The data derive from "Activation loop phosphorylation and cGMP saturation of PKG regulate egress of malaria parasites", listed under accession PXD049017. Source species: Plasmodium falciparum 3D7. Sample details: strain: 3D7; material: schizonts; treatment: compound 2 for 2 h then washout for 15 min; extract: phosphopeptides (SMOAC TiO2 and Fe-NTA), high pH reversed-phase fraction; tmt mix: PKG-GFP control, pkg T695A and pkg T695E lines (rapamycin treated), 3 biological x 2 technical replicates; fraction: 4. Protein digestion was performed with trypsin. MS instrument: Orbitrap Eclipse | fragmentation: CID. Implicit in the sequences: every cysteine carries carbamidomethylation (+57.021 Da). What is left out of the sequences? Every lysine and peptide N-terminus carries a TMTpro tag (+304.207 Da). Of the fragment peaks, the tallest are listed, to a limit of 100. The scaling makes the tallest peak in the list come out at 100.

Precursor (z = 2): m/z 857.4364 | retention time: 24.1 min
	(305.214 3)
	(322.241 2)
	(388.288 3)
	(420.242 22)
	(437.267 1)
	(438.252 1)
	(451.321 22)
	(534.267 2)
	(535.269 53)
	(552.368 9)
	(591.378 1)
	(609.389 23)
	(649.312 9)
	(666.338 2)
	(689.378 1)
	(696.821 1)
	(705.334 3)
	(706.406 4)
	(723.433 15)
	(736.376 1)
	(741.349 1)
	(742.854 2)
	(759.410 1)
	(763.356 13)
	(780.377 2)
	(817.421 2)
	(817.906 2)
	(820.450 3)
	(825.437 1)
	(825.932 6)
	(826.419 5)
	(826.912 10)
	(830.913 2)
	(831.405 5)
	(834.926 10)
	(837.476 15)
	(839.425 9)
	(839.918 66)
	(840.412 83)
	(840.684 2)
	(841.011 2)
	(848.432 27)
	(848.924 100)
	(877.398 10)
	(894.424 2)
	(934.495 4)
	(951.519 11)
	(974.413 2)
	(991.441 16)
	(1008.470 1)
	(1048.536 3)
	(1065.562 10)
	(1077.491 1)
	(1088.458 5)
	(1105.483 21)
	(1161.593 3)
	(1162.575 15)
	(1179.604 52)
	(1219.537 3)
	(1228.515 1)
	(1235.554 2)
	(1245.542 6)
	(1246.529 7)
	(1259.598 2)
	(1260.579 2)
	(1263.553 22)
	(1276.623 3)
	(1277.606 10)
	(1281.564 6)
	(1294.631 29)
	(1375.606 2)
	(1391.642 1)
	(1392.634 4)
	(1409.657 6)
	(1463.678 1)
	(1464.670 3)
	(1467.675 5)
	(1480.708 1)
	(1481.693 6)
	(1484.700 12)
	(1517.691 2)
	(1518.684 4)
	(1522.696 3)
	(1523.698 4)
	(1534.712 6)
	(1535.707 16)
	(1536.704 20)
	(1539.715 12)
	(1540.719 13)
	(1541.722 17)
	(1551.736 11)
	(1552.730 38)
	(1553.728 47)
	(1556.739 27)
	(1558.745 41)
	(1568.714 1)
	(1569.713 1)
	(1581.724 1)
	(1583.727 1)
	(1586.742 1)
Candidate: DDNNNNNGTK (confidence 99%)
Modifications: only the fixed ones
Molecular formula: C56[13C]14H114N18[15N]4O27
Precursor error: +0.4 ppm
Matched intensity: 50%
Bond coverage: 9 of 9
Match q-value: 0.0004
Protein's organism: Plasmodium falciparum
Precursor neutral mass: 1712.858 Da
Fragment assignments: 848.924 (p-NH3++); 535.269 (b2); 1179.604 (y8); 1294.631 (y9); 848.432 (p-H2O++); 609.389 (y3); 420.242 (b1); 451.321 (y1); 1263.553 (b9); 1105.483 (b7); 991.441 (b6); 1162.575 (y8-NH3); 723.433 (y4); 837.476 (y5); 763.356 (b4); 951.519 (y6); 877.398 (b5); 1277.606 (y9-NH3); 1065.562 (y7); 649.312 (b3); 552.368 (y2); 1246.529 (b9-NH3); 1245.542 (b9-H2O); 1088.458 (b7-NH3); 934.495 (y6-NH3); 706.406 (y4-NH3); 1161.593 (y8-H2O); 305.214 (cleaved tag); 1048.536 (y7-NH3); 1276.623 (y9-H2O); 820.450 (y5-NH3); 974.413 (b6-NH3); 1235.554 (a9); 1077.491 (a7); 591.378 (y3-H2O)